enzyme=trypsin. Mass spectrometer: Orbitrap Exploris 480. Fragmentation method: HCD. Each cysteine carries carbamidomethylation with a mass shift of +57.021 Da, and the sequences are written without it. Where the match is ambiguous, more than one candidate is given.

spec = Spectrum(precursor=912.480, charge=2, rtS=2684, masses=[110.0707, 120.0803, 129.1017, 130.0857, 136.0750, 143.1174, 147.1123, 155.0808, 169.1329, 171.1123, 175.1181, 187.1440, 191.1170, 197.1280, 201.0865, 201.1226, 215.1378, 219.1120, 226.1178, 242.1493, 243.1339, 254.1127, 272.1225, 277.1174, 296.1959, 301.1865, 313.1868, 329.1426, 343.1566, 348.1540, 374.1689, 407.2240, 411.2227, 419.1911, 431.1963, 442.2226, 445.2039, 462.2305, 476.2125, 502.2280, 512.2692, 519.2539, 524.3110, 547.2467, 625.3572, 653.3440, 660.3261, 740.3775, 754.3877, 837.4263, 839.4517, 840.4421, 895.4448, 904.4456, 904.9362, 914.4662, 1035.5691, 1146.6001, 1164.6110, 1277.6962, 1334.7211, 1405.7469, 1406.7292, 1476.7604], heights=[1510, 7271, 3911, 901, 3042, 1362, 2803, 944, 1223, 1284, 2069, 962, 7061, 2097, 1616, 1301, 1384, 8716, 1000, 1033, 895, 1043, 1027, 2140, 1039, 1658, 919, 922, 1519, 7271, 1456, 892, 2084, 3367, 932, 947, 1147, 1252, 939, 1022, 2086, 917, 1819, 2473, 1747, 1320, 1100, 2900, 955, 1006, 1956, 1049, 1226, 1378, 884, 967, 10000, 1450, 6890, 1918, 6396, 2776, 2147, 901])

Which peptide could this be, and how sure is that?
AFEAAGIEPVVSEITYK - almost certain, 99%

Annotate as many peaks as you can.
147.1123,y1
411.2227,y3
524.3110,y4
653.3440,y5
740.3775,y6
839.4517,y7
1035.5691,y9
1164.6110,y10
1277.6962,y11
1334.7211,y12
1405.7469,y13
219.1120,b2
348.1540,b3
419.1911,b4
547.2467,b6
660.3261,b7
129.1017,y1-H2O
130.0857,y1-NH3
1146.6001,y10-H2O
191.1170,a2
519.2539,a6
143.1174,int GI-CO
169.1329,int PV-CO
171.1123,int GI
187.1440,int IT-CO
197.1280,int PV
201.0865,int EA
215.1378,int IT
242.1493,int AGI
243.1339,int IE
254.1127,int EAA-H2O
272.1225,int EAA
277.1174,int FE
296.1959,int PVV
313.1868,int AAGI
329.1426,int EAAG
512.2692,int PVVSE
625.3572,int PVVSEI
120.0803,F immonium
136.0750,Y immonium

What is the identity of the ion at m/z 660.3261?
For m/z 660.3261, the assignment is b7: the first 7 residues (AFEAAGI), charge 1+.

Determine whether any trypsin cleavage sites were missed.
Missed cleavages: none.

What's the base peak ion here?
The signal at m/z 1035.5691 corresponds to y9, namely the last 9 residues (PVVSEITYK), charge 1+.